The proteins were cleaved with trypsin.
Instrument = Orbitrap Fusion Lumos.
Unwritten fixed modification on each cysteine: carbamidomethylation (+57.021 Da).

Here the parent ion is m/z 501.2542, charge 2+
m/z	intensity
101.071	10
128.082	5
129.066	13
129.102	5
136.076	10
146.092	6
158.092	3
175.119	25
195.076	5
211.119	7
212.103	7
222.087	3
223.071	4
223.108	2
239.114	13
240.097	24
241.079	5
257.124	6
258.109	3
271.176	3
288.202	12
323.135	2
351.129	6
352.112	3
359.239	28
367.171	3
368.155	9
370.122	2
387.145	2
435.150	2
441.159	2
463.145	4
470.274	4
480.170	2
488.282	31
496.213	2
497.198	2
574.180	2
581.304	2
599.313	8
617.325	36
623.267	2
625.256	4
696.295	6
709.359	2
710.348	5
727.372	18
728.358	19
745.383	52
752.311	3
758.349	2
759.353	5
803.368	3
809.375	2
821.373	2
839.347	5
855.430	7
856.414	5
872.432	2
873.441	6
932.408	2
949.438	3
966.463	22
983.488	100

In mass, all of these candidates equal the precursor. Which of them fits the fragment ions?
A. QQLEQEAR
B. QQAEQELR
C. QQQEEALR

Candidate C. In terms of matched b and y ions, the counts are 4 for A, 5 for B and 8 for C.

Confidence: near certain
Ion assignments: 101.07 (a1); 158.09 (y1-NH3); 175.12 (y1); 239.11 (b2-H2O); 240.10 (b2-NH3); 257.12 (b2); 258.11 (QE internal); 271.18 (y2-NH3); 288.20 (y2); 359.24 (y3); 367.17 (b3-H2O); 368.16 (b3-NH3); 470.27 (y4-H2O); 488.28 (y4); 496.21 (b4-H2O); 497.20 (b4-NH3); 599.31 (y5-H2O); 617.33 (y5); 625.26 (b5-H2O); 696.30 (b6-H2O); 727.37 (y6-H2O); 728.36 (y6-NH3); 745.38 (y6); 809.38 (b7-H2O); 855.43 (y7-H2O); 856.41 (y7-NH3); 873.44 (y7)